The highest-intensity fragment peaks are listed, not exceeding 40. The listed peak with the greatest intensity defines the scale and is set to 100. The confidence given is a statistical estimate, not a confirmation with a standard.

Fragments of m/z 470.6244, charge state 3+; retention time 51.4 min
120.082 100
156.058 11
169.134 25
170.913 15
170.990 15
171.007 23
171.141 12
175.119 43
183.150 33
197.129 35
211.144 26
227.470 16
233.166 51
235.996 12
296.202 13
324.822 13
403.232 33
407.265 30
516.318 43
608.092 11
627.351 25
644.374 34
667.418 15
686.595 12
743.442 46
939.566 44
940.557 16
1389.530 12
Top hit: FLPLPVVQLLDR
Chance of being right: 99%
Competing matches: -
PTMs: none
Backbone bonds with an ion: 6 of 11
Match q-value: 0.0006
From protein: All-trans-retinol 13,14-reductase (RETSAT, Q6NUM9)
Measured neutral mass: 1408.851 Da
Order not fixed by the main ion series: F1-L4, P5-V6, L10-D11
Peak assignments: {"Imm-F": 120.082, "PV-CO internal": 169.134, "y1": 175.119, "LP-CO internal": 183.150, "PV internal": 197.129, "LP internal": 211.144, "a2": 233.166, "y3": 403.232, "PLPV internal": 407.265, "y4": 516.318, "y5-NH3": 627.351, "y5": 644.374, "b6": 667.418, "y6": 743.442, "y8": 939.566}

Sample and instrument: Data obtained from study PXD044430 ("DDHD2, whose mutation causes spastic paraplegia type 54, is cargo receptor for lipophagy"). Material from Homo sapiens was analysed. Recorded for this sample: strain: 293T; material: cell lysate; genotype: FLAG-DDHD2 overexpression; treatment: oleic acid; extract: anti-FLAG immunoprecipitation. The sample was digested using trypsin. Acquisition: HCD on Orbitrap Fusion Lumos.